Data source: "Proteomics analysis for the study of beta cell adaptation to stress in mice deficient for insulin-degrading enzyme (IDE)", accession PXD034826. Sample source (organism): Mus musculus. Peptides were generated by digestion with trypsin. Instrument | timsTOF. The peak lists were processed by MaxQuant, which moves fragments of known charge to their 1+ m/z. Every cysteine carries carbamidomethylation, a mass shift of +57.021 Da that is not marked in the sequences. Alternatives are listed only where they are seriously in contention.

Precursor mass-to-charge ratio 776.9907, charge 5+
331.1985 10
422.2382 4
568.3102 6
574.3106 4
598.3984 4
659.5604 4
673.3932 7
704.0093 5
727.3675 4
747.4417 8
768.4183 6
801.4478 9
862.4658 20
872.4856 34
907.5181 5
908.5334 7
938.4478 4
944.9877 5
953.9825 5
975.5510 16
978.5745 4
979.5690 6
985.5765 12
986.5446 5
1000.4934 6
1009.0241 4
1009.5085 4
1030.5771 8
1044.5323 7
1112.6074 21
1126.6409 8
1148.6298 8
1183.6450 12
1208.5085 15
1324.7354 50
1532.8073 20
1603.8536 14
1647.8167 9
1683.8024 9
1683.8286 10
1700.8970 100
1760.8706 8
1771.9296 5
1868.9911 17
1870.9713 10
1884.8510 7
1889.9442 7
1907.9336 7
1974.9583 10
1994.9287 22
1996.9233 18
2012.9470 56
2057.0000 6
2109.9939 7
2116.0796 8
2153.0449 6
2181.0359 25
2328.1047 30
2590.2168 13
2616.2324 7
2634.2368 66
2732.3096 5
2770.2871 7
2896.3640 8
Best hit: KGSITSVQAIYVPADDLTDPAPATTFAHLDATTVLSR with a calcium ion in place of two protons (+37.947 Da) (unlocalised) (confidence 90%)
Protein: ATP synthase F(1) complex catalytic subunit beta, mitochondrial (Atp5f1b, P56480) | Position in protein: 351-387 | Neutral mass: 3879.917 Da
Marked peaks: 1700.90 -> y16, 2634.24 -> y25, 2012.95 -> b19, 872.49 -> b9, 2181.04 -> b21, 1994.93 -> b19-H2O, 1112.61 -> y10, 1532.81 -> y14, 862.47 -> y8, 1868.99 -> y18, 975.55 -> y9, 1603.85 -> y15, 1183.65 -> y11, 985.58 -> b10, 801.45 -> b8, 1683.80 -> b16, 1148.63 -> b11, 747.44 -> y7, 2896.36 -> y27, 2109.99 -> b20, 673.39 -> b7, 2616.23 -> y25-H2O, 2153.04 -> a21, 1771.93 -> y17, 574.31 -> b6